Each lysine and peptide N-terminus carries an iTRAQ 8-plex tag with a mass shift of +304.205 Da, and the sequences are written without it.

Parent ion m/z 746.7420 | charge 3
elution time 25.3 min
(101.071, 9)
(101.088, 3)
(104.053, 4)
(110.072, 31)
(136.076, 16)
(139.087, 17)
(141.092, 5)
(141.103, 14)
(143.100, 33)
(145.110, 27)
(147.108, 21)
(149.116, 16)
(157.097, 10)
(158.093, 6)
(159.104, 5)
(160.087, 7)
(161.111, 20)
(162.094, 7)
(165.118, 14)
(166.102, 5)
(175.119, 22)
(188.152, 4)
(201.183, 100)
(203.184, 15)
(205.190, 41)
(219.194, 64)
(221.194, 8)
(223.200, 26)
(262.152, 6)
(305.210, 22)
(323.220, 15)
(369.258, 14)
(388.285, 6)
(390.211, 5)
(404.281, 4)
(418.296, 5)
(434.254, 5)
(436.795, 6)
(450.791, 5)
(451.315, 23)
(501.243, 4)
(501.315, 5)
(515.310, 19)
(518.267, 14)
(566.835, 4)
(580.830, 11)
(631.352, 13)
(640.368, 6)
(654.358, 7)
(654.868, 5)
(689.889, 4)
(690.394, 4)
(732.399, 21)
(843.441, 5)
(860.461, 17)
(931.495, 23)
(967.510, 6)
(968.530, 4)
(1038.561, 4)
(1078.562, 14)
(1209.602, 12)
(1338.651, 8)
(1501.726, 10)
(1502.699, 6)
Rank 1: KYEMFAQTLQQSR
Chance of being right: 99%
Precursor error: -2.1 ppm
Matched intensity: 33%
Cleavages seen: 12 of 12
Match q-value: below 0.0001
Residues whose order the peaks leave open: none
Fragment ions: 931.495 (y8) | 305.210 (cleaved tag) | 175.119 (y1) | 732.399 (y6) | 515.310 (b3²⁺) | 860.461 (y7) | 136.076 (immonium Y) | 369.258 (b1²⁺) | 1078.562 (y9) | 518.267 (y4) | 631.352 (y5) | 1209.602 (y10) | 580.830 (b4²⁺) | 1501.726 (y12) | 101.071 (immonium Q) | 1338.651 (y11) | 654.358 (b5²⁺) | 158.093 (y1-NH3) | 262.152 (y2) | 390.211 (y3) | 450.791 (b2²⁺) | 843.441 (y7-NH3) | 104.053 (immonium M) | 690.394 (b6²⁺ M+1) | 501.243 (y4-NH3) | 689.889 (b6²⁺)

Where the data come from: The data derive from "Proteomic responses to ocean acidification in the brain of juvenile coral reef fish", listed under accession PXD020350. This sample is of Acanthochromis polyacanthus origin. The study examines how elevated CO2 (short-term, long-term developmental and inter-generational exposure) affects the brain proteome of 5-week-old juvenile spiny damselfish whose parents were either behaviourally sensitive or tolerant to elevated CO2. Pools of three brains per treatment and parental phenotype were labelled with iTRAQ 8-plex, giving two experiments (two family lines) each mixing four CO2 treatments for two parental phenotypes. Digestion of the proteins employed trypsin. MS/MS acquired on Q Exactive HF.